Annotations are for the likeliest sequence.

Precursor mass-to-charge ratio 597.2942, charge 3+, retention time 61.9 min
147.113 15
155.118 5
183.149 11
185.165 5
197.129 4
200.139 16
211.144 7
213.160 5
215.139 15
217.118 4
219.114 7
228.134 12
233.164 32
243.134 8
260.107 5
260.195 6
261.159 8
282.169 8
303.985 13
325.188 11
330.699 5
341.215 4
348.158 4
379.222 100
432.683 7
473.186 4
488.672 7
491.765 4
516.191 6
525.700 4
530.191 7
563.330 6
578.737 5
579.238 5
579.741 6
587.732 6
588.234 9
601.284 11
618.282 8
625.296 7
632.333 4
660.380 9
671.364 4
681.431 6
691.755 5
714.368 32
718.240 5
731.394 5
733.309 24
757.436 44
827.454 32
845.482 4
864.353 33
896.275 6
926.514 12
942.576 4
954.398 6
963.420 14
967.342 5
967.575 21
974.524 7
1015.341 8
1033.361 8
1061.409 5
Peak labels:
mz,ion
147.113,y1
261.159,y2
432.683,y7^2
473.186,LEDD internal
601.284,b5
618.282,y5
714.368,b6
733.309,y6
827.454,b7
864.353,y7
926.514,b8
963.420,y8
ID: KLEDDILVMDDQNNK - 0.99
Modified residues: none; Calculated mass: 1788.8564 Da; Intensity explained: 28%; Cleavages seen: 8 of 14; Source protein: Myosin-11 (MYH11, A0A3Q1LWN6); Residues: 989-1003; Neutral mass: 1788.861 Da; Residues the ladder does not order: K1-D5, D11-N13
Probable second peptide in the scan: NLPLPPPPPPR/2 at m/z 597.85, with b2 228.134, b3 325.188, y5 563.330, y6 660.380, y7 757.436, y9 967.575

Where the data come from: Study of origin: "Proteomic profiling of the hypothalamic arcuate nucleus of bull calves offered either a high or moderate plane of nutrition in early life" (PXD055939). Origin (species): Bos taurus. Experimental condition: material: hypothalamic arcuate nucleus. Cleavage enzyme: trypsin. These are HCD spectra acquired on Q Exactive HF.